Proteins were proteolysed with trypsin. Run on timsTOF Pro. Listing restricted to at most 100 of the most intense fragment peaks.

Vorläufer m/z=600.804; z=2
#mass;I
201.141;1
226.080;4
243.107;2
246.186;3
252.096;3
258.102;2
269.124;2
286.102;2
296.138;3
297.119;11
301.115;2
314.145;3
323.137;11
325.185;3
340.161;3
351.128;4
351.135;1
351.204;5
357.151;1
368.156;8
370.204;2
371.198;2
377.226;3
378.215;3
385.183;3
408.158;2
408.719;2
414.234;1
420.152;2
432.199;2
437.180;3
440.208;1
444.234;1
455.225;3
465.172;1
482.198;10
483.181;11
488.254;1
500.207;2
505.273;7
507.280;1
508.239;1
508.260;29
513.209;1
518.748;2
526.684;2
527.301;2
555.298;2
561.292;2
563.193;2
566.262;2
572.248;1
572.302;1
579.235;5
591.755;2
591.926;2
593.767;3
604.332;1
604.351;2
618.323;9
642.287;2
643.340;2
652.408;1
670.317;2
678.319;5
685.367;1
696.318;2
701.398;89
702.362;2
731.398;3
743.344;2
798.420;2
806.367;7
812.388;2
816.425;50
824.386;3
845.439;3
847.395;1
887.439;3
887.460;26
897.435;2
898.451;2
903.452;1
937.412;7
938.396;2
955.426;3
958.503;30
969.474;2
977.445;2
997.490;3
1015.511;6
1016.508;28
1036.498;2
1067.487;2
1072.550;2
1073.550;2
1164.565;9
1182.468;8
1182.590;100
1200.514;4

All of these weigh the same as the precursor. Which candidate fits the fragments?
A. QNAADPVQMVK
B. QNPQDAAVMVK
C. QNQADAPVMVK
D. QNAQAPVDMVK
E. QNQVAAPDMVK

The answer is A, QNAADPVQMVK.

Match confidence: 0.99
Assigned peaks: 226.080 = b2-NH3+, 243.107 = b2+, 246.186 = y2+, 296.138 = b3-H2O+, 297.119 = b3-NH3+, 314.145 = b3+, 325.185 = internal-PVQ, 351.204 = y6++, 368.156 = b4-NH3+, 377.226 = y3+, 385.183 = b4+, 408.719 = y7++, 444.234 = y8++, 482.198 = b5-H2O+, 483.181 = b5-NH3+, 488.254 = y4-NH3+, 500.207 = b5+, 505.273 = y4+, 555.298 = internal-PVQMV, 604.351 = y5+, 678.319 = b7-H2O+, 696.318 = b7+, 701.398 = y6+, 798.420 = y7-H2O+, 806.367 = b8-H2O+, 816.425 = y7+, 824.386 = b8+, 887.460 = y8+, 937.412 = b9-H2O+, 938.396 = b9-NH3+, 955.426 = b9+, 958.503 = y9+, 1036.498 = b10-H2O+, 1072.550 = y10+, 1073.550 = y10+ M+1